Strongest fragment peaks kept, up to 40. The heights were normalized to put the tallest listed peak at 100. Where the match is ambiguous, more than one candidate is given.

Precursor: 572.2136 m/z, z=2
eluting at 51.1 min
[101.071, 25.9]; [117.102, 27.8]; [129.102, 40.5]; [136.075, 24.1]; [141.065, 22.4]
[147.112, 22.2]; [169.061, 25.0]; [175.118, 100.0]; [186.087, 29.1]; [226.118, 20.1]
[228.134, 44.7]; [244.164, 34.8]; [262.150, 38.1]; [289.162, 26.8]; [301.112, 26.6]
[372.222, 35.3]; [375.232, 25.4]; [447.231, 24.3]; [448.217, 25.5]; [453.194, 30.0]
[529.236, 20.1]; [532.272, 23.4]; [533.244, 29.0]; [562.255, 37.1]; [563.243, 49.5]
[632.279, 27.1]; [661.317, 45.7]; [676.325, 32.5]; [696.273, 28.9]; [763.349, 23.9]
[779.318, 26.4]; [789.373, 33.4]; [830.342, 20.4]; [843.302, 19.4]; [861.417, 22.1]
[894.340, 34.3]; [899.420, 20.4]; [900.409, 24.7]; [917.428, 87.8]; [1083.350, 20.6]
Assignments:
| m/z | ion |
|---|---|
| 175.118 | y(1) |
| 453.194 | y(3) |
| 696.273 | y(5) |
| 843.302 | y(6) |
| 186.087 | b(2) |
| 301.112 | b(3) |
| 632.279 | y(5)-CH4SO |
| 779.318 | y(6)-CH4SO |
| 894.340 | y(7)-CH4SO |
| 169.061 | b(2)-NH3 |
Proposed sequence: ANDM(ox)NEMM(ox)R
Reliability: possible, 50%
Other possibilities: ANDM(ox)NEM(ox)MR - possible, 50%
Source protein: Cytochrome c4 (VC_0112, Q9KVM9) | Species: Vibrio cholerae | Precursor neutral mass: 1142.413 Da

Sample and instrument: The biological source of the sample is Vibrio cholerae O1 biovar El Tor str. N16961. The sample: material: cell lysate immunoprecipitate; genotype: wild type with SPA-tagged vcdP over-expression plasmid; treatment: anti-FLAG pull-down; medium: LB; time: mid-log phase. Peptides were produced with trypsin as the protease. Spectra were recorded on Q Exactive Plus using HCD fragmentation.